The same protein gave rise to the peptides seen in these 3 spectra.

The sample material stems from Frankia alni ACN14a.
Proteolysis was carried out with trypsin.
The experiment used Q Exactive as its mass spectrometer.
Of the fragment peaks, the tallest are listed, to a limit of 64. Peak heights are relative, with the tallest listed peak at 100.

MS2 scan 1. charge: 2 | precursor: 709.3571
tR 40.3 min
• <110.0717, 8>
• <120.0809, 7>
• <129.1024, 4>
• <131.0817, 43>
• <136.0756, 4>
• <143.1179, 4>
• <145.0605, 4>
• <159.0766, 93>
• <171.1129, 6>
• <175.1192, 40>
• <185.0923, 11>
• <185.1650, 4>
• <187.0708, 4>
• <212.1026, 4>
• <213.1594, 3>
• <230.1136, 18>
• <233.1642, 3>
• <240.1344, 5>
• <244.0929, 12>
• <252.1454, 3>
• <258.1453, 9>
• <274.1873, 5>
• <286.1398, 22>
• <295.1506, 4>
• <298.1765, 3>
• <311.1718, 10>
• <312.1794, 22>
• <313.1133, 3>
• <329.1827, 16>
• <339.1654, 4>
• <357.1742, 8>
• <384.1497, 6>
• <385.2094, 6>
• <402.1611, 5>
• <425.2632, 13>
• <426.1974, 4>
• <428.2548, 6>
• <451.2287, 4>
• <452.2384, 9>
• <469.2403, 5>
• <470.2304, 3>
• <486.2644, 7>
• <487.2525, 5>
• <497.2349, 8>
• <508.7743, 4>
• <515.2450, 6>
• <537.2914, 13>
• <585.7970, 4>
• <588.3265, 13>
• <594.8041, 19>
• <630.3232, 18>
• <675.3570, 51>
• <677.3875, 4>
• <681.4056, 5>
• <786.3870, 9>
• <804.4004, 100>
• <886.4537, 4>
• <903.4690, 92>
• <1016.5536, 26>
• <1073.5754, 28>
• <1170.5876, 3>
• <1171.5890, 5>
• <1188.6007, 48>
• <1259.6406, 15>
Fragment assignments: imm(H) at 110.0717, a2 at 131.0817, imm(Y) at 136.0756, int GL-CO at 143.1179, b2 at 159.0766, int GL at 171.1129, y1 at 175.1192, int LV-CO at 185.1650, int AN[Deamidated] at 187.0708, b3-H2O at 212.1026, int LV at 213.1594, b3 at 230.1136, int AN[Deamidated]G at 244.0929, int N[Deamidated]GL at 286.1398, y2-NH3 at 295.1506, y2 at 312.1794, int AN[Deamidated]GL at 357.1742, b5-H2O at 384.1497, int N[Deamidated]GLV at 385.2094, b5 at 402.1611, y3 at 425.2632, y7^2 at 452.2384, a6 at 487.2525, b6-H2O at 497.2349, b6 at 515.2450, y9^2 at 537.2914, y10-H2O^2 at 585.7970, y4 at 588.3265, y10^2 at 594.8041, y11^2 at 630.3232, y5 at 675.3570, y6-H2O at 786.3870, y6 at 804.4004, y7 at 903.4690, y8 at 1016.5536, y9 at 1073.5754, y10-H2O at 1170.5876, y10 at 1188.6007, y11 at 1259.6406
Top hit: SAAN[Deamidated]GLVESYLHR
Match confidence: confident

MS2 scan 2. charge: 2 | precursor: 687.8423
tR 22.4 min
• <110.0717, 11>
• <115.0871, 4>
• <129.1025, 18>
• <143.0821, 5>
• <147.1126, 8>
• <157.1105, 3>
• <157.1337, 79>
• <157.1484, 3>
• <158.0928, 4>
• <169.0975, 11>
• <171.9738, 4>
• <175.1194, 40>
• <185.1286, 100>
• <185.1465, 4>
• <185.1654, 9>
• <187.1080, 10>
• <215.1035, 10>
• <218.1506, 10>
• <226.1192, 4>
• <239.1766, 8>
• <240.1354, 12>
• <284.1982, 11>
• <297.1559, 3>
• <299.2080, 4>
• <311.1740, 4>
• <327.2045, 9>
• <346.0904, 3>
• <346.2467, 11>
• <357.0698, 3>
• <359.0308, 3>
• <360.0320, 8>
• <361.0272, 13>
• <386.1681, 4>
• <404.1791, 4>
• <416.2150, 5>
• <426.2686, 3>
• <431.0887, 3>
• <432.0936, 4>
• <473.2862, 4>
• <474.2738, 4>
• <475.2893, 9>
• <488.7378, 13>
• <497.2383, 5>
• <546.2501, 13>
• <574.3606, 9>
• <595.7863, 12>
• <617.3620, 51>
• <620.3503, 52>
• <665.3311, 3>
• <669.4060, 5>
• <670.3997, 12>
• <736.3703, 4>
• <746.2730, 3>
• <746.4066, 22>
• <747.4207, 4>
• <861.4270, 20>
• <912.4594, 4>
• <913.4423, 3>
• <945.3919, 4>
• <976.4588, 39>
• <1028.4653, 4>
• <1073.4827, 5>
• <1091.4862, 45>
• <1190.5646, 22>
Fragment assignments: y1-H2O at 129.1025, y1 at 147.1126, a2 at 157.1337, b2 at 185.1286, int VD-CO at 187.1080, int VD at 215.1035, y2 at 218.1506, b3 at 284.1982, int DN[Deamidated]D at 346.0904, y3 at 346.2467, y4 at 475.2893, y9^2 at 488.7378, y10^2 at 546.2501, y5 at 574.3606, y11^2 at 595.7863, y7 at 746.4066, y8 at 861.4270, y9 at 976.4588, y10-H2O at 1073.4827, y10 at 1091.4862, y11 at 1190.5646
Top hit: ALVDN[Deamidated]DGDVEKAK
Match confidence: confident

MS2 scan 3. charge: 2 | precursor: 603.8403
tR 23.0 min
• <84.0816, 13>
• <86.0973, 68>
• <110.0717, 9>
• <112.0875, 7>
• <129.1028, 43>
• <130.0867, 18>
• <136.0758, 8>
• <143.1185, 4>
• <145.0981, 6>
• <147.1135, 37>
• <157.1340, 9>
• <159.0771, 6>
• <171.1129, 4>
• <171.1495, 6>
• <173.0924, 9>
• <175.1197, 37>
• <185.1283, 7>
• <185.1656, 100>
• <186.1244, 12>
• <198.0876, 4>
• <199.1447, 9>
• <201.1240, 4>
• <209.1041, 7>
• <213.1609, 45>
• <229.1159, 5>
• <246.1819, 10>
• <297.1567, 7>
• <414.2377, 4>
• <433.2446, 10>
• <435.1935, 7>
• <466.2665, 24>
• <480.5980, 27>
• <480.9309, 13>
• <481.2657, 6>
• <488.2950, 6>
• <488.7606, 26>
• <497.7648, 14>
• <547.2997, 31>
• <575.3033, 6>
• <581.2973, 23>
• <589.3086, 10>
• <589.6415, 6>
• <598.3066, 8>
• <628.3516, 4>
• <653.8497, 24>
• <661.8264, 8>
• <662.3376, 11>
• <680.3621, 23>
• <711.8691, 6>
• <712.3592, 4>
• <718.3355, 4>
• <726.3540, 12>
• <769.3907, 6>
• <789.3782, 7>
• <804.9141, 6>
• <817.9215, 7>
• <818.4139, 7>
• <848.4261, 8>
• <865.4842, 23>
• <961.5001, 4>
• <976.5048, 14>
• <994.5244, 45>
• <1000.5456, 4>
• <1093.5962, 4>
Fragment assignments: imm(K-NH3) at 84.0816, imm(L/I) at 86.0973, y1-H2O at 129.1028, y1-NH3 at 130.0867, imm(Y) at 136.0758, y1 at 147.1135, a2 at 185.1656, int GK at 186.1244, b2 at 213.1609, y2 at 246.1819, int VEGK at 414.2377, y8^2 at 433.2446, y4 at 466.2665, y9-H2O^2 at 488.7606, y9^2 at 497.7648, y10^2 at 547.2997, y5 at 581.2973, y6 at 680.3621, y8 at 865.4842, b9 at 961.5001, y9-H2O at 976.5048, y9 at 994.5244, y10 at 1093.5962
Top hit: IVEGKVN[Deamidated]GYVK
Match confidence: confident

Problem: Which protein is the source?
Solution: Elongation factor Ts (tsf, Q0RDQ5).

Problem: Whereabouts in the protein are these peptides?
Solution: ALVDNDGDVEKAK (26-38), SAANGLVESYLHR (56-68), IVEGKVNGYVK (149-159).

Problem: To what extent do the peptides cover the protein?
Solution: 37 out of 204 residues (18%).